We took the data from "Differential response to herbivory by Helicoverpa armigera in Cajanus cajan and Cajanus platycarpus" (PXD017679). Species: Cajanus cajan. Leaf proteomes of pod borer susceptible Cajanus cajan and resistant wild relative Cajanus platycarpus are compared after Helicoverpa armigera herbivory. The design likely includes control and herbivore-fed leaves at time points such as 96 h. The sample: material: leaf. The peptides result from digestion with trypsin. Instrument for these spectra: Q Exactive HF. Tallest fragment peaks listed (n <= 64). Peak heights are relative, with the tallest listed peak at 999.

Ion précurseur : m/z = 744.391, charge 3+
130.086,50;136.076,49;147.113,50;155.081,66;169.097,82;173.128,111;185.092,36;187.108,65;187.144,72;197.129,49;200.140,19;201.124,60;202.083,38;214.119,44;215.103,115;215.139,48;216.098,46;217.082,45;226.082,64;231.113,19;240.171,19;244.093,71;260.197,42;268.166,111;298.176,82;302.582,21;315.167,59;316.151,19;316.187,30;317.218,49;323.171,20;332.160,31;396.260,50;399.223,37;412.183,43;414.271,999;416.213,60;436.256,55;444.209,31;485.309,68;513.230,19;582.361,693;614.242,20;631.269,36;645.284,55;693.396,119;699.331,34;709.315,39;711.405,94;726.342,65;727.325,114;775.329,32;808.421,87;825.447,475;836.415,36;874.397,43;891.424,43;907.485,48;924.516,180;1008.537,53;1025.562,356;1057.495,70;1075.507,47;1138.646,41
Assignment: VDTNSNLFTTITVNEPAPGLK (high, 99%)
PTMs: none; Molecular formula: C98H159N25O34; Monoisotopic mass: 2230.1481 Da; Backbone bonds with an ion: 15 of 20; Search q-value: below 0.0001; Taxon: Cajanus cajan; Order not shown by the fragments: V1-D2, N4-N6, L7-F8
Peak identities:
130.086,50 = y1-17;136.076,49 = ?;147.113,50 = y1;155.081,66 = int. PG;169.097,82 = int. PA;173.128,111 = int. TV-28;185.092,36 = ?;187.108,65 = a2;187.144,72 = int. TI-28;197.129,49 = int. TI-18;200.140,19 = ?;201.124,60 = int. TV;202.083,38 = int. NS;214.119,44 = int. VN;215.103,115 = b2;215.139,48 = int. TI;216.098,46 = int. TN;217.082,45 = int. DT;226.082,64 = int. NE-18;231.113,19 = ?;240.171,19 = ?;244.093,71 = int. NE;260.197,42 = y2;268.166,111 = int. PGL;298.176,82 = int. TTI-18;302.582,21 = ?;315.167,59 = int. SNL;316.151,19 = b3;316.187,30 = int. TTI;317.218,49 = y3;323.171,20 = int. PAPG;332.160,31 = ?;396.260,50 = y4-18;399.223,37 = ?;412.183,43 = b4-18;414.271,999 = y4;416.213,60 = ?;436.256,55 = int. PAPGL;444.209,31 = int. TVNE;485.309,68 = y5;513.230,19 = ?;582.361,693 = y6;614.242,20 = b6-17;631.269,36 = b6;645.284,55 = ?;693.396,119 = y7-18;699.331,34 = ?;709.315,39 = ?;711.405,94 = y7;726.342,65 = b7-18;727.325,114 = b7-17;775.329,32 = ?;808.421,87 = y8-17;825.447,475 = y8;836.415,36 = ?;874.397,43 = b8-17;891.424,43 = b8;907.485,48 = y9-17;924.516,180 = y9;1008.537,53 = y10-17;1025.562,356 = y10;1057.495,70 = ?;1075.507,47 = b10-18;1138.646,41 = y11